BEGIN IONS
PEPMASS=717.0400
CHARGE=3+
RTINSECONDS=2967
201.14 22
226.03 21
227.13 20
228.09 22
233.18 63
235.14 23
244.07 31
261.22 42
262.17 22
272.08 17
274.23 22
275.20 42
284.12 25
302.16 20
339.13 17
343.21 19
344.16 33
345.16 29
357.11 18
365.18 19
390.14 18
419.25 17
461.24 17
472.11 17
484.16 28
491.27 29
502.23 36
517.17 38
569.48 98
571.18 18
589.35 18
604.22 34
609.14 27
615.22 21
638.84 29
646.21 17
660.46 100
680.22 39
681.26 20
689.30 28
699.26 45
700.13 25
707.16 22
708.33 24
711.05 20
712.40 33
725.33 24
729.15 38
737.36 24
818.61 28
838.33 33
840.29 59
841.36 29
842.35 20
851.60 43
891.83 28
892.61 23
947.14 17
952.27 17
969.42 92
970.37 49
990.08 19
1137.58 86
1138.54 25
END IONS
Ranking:
  GLPVM(ox)SAINLPAMTKDEFAK, probability 90%
Mods: oxidation on M5
Calculated monoisotopic mass: 2148.0959 Da
Explained intensity: 37%
Cleavages seen: 10 of 19
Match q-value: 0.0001
Protein: D-3-phosphoglycerate dehydrogenase (serA, P35136)
Position in protein: 302-321
Measured neutral mass: 2148.098 Da
Residues whose order the peaks leave open: G1-L2, P3-V4, A7-L10, P11-A12, D16-E17, F18-K20
Fragment ions: y2-NH3+ 201.14, y3+ 365.18, y14+++ 517.17, y10++ 569.48, y5+ 609.14, y18+++ 660.46, b14++ 707.16, p-H2O+++ 711.05, y6+ 737.36, y15++ 818.61, y7+ 838.33, y16++ 891.83, y8+ 969.42, y8+ M+1 970.37, y18++ 990.08, y10+ 1137.58, y10+ M+1 1138.54

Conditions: The sample was sourced from Bacillus subtilis subsp. subtilis NCIB 3610 = ATCC 6051 = DSM 10. Experimental condition: strain: NCIB 3610; material: pellicle biofilm cells; time: 28 h. Proteins were proteolysed with trypsin. Tandem mass spectra were obtained by HCD. Fragment tolerance: 0.5 m/z.